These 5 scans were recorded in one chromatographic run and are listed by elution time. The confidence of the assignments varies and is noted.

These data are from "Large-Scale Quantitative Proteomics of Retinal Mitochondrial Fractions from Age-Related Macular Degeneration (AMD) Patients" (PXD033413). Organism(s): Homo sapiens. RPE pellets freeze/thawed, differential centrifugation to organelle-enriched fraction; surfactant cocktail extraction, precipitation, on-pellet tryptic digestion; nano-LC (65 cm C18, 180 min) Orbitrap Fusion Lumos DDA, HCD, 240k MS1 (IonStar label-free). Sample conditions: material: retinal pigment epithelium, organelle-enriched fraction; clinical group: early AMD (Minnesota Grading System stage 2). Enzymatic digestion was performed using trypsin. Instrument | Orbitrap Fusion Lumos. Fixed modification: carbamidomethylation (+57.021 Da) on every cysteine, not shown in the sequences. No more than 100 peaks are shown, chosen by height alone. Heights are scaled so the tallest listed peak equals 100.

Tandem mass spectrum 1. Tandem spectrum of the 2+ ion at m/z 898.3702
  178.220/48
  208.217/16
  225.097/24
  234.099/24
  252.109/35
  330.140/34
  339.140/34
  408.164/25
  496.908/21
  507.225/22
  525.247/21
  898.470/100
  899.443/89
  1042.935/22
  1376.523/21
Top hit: GGHSSVSTESESSSFHSS
Chance of being right: 60%
Other contenders: anything else 40%
What each peak is:
225.097: internal HS
234.099: b3-18
252.109: b3
330.140: y3
339.140: b4
408.164: b5-18
507.225: b6-18
525.247: b6

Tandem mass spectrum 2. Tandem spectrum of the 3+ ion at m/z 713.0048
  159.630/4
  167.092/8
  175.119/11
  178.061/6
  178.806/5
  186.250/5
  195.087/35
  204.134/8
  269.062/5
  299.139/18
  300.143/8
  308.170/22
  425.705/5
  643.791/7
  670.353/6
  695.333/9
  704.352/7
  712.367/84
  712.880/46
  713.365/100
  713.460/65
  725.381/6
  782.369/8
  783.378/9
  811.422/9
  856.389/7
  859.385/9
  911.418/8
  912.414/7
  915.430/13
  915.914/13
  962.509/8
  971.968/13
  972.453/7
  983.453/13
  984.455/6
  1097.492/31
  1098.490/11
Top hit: GHLLLDSDERPSPEEEEGK
Chance of being right: 90%
Modifications: none | Elemental formula: C89H141N25O36 | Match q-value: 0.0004
What each peak is:
167.092: y3^2
195.087: b2
204.134: y2
308.170: b3
643.791: y11^2
915.430: y16^2
971.968: y17^2

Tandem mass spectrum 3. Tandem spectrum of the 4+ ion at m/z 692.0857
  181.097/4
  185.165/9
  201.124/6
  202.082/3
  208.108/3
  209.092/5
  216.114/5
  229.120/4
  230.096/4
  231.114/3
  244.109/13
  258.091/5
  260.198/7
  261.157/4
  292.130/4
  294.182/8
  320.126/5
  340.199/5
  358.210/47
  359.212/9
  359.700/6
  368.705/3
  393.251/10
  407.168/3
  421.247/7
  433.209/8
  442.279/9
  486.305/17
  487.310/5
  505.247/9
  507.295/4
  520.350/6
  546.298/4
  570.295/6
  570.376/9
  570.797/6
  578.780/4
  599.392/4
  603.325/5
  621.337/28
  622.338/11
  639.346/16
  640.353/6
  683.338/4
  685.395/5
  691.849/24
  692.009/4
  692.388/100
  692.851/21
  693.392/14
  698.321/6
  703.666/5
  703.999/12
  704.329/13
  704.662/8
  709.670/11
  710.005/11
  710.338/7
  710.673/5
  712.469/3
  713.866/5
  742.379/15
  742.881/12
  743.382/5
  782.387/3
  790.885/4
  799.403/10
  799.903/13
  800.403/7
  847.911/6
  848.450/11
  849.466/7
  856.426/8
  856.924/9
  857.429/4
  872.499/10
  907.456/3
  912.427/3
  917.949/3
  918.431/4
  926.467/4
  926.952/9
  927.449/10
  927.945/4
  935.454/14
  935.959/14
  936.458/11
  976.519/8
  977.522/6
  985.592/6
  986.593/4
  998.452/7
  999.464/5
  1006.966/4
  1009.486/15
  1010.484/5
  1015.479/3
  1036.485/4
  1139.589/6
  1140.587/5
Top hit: QPIVSNPCGTNNGGCSHLCLIKPGGK
Chance of being right: 99%
Modifications: only the fixed ones | Elemental formula: C114H189N37O37S3 | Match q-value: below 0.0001
What each peak is:
202.082: internal SN
208.108: b2-18
209.092: b2-17
230.096: internal PC-28
258.091: internal PC
261.157: y3
340.199: y4-18
358.210: y4
359.212: y4 M+1
421.247: b4-17
486.305: y5
487.310: y5 M+1
507.295: b5-18
599.392: y6
621.337: b6-18
622.338: b6-18 M+1
639.346: b6
640.353: b6 M+1
709.670: y20^3
710.005: y20^3 M+1
710.338: y20^3 M+2
710.673: y20^3 M+3
712.469: y7
713.866: y13^2
742.379: y14^2
742.881: y14^2 M+1
743.382: y14^2 M+2
790.885: y15-17^2
799.403: y15^2
799.903: y15^2 M+1
800.403: y15^2 M+2
847.911: y16-17^2
856.426: y16^2
856.924: y16^2 M+1
857.429: y16^2 M+2
872.499: y8
926.467: y18-18^2
926.952: y18-17^2
927.449: y18-17^2 M+1
927.945: y18-17^2 M+2
935.454: y18^2
935.959: y18^2 M+1
936.458: y18^2 M+2
985.592: y9
986.593: y9 M+1
1006.966: y19-17^2
1015.479: y19^2
1036.485: b10-18

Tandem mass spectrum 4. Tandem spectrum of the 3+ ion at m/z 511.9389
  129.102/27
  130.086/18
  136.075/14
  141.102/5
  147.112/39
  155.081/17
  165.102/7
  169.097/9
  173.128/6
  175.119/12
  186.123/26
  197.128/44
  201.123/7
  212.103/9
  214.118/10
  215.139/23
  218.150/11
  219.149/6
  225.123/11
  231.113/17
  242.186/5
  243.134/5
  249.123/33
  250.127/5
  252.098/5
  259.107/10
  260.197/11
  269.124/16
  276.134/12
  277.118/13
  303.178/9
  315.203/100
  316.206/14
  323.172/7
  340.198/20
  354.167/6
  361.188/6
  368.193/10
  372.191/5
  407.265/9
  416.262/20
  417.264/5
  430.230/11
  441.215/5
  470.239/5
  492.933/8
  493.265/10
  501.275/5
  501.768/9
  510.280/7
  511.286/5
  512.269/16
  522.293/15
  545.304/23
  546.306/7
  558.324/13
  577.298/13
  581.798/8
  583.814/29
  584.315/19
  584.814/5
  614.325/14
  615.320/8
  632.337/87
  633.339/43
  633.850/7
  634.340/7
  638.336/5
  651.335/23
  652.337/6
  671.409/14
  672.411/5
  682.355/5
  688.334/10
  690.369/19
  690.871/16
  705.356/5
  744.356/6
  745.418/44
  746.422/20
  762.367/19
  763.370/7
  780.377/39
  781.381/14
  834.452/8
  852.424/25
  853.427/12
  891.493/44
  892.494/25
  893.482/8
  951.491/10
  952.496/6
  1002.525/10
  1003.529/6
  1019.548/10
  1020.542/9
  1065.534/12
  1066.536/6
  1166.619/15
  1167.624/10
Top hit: GPNVFQGYLKDPAK
Chance of being right: 99%
Modifications: none | Elemental formula: C71H108N18O20 | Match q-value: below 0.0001
What each peak is:
129.102: y1-18
130.086: y1-17
136.075: Imm-Y
147.112: y1
155.081: b2
201.123: y2-17
218.150: y2
252.098: b3-17
269.124: b3
315.203: y3
316.206: y3 M+1
340.198: a4
361.188: internal NVF
368.193: b4
430.230: y4
492.933: y13^3
493.265: y13^3 M+1
501.275: y9-18^2
501.768: y9-17^2
510.280: y9^2
558.324: y5
583.814: y10^2
584.315: y10^2 M+1
584.814: y10^2 M+2
671.409: y6
672.411: y6 M+1
690.369: y12^2
690.871: y12^2 M+1
891.493: y8
892.494: y8 M+1
1002.525: y9-17
1003.529: y9-17 M+1
1019.548: y9
1020.542: y9 M+1
1166.619: y10
1167.624: y10 M+1
Probable second peptide in the scan: ELEEDFIK (2+, m/z 511.75): b2 243.134, y2 260.197, y3 407.265, y4 522.293, y5 651.335, y6 780.377

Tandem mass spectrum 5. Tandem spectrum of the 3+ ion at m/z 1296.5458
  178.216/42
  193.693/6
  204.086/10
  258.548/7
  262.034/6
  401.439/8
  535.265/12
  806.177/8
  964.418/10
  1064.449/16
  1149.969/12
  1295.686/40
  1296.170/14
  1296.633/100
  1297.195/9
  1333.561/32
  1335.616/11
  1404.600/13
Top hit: KVDVDEYDENKFVDEEDGGDGQAGPDEGEVDSCLR
Chance of being right: 60%
Other contenders: anything else 40%
What each peak is:
535.265: y4
964.418: b8
1064.449: y9
1149.969: b20^2
1333.561: y12
1335.616: b11
1404.600: y13